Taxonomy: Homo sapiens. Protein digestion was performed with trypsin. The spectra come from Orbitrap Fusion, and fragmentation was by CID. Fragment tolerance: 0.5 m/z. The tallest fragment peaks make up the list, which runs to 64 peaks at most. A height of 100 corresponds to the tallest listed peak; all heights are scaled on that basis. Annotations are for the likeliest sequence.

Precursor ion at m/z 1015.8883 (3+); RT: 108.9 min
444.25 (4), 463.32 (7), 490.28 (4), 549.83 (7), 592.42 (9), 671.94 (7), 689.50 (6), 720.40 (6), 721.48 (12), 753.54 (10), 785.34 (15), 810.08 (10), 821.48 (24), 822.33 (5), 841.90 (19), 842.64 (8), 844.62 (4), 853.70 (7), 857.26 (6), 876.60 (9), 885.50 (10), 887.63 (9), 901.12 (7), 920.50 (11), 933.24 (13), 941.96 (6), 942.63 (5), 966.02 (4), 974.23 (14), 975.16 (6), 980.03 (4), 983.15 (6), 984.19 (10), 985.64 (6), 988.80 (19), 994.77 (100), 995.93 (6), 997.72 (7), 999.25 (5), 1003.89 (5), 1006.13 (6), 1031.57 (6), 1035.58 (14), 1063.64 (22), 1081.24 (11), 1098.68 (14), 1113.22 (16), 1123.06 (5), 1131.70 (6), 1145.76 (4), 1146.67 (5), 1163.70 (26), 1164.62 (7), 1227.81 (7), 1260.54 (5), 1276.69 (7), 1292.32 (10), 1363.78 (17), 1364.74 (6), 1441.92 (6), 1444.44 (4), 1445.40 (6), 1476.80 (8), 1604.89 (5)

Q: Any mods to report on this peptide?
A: Yes, modified as follows: a TMT 6/10/11-plex tag on the N-terminus, a TMT 6/10/11-plex tag on K3, oxidation on M8 and a TMT 6/10/11-plex tag on K21.

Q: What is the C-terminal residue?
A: K = lysine.

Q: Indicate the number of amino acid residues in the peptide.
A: The peptide has 21 residues.

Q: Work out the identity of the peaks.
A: 463.32 (y2), 592.42 (y3), 720.40 (y4), 821.48 (y5), 920.50 (y6), 1035.58 (y7), 1276.69 (y9), 1363.78 (y10), 1476.80 (y11), 1604.89 (y12), 1031.57 (y16²⁺), 887.63 (b4), 1098.68 (b6), 549.83 (b6²⁺), 671.94 (b8²⁺), 1441.92 (b9), 721.48 (b9²⁺), 785.34 (b10²⁺), 841.90 (b11²⁺), 885.50 (b12²⁺), 1006.13 (b14²⁺), 1063.64 (b15²⁺), 1113.22 (b16²⁺), 1227.81 (b18²⁺), 1292.32 (b19²⁺), 1146.67 (y8-NH3), 933.24 (b13-H2O²⁺), 876.60 (b12-H2O²⁺ or y19-H2O³⁺), 1163.70 (y8 or b17²⁺), 822.33 (y5 isotope), 1364.74 (y10 isotope)

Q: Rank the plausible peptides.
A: [TMT6plex]-GNK[TMT6plex]EPNPM[Oxidation]VQLSIQDVTQESK[TMT6plex] - 0.99

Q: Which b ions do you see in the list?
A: b4, b6, b8, b9, b10, b11, b12, b14, b15, b16, b18 and b19.

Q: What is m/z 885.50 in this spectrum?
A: Assignment for m/z 885.50: b12²⁺, i.e. the first 12 residues (GNKEPNPMVQLS), charge 2+.

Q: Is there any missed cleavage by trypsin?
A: Total missed: 1 (after K3).

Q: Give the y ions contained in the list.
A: y2, y3, y4, y5, y6, y7, y9, y10, y11, y12 and y16.